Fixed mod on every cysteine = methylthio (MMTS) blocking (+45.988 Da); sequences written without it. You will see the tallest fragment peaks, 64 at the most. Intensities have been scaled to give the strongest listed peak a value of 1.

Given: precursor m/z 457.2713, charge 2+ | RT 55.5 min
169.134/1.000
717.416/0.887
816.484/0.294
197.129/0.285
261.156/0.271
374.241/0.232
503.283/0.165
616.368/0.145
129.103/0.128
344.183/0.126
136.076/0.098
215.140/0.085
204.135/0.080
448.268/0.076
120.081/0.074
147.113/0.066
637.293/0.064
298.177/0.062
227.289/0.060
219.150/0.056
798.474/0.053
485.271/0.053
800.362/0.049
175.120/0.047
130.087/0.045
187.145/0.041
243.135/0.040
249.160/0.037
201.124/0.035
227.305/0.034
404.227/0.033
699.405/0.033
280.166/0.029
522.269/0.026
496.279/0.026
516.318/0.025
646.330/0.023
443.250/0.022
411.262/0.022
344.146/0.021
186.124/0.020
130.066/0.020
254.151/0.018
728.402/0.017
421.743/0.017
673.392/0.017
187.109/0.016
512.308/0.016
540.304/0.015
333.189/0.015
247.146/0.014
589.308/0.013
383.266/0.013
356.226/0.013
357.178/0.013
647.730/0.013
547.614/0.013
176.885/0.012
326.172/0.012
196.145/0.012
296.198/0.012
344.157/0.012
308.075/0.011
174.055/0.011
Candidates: none found
Measured neutral mass: 912.528 Da

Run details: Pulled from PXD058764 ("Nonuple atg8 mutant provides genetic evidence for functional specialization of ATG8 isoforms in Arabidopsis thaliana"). Sample from Arabidopsis thaliana. Sample conditions: strain: Col-0; material: seedlings, 7-day-old; extract: streptavidin pull-down of biotinylated proteins, on-bead trypsin digest. Protein digestion was performed with trypsin. Tandem mass spectra were obtained on Orbitrap Exploris 480 by means of HCD fragmentation.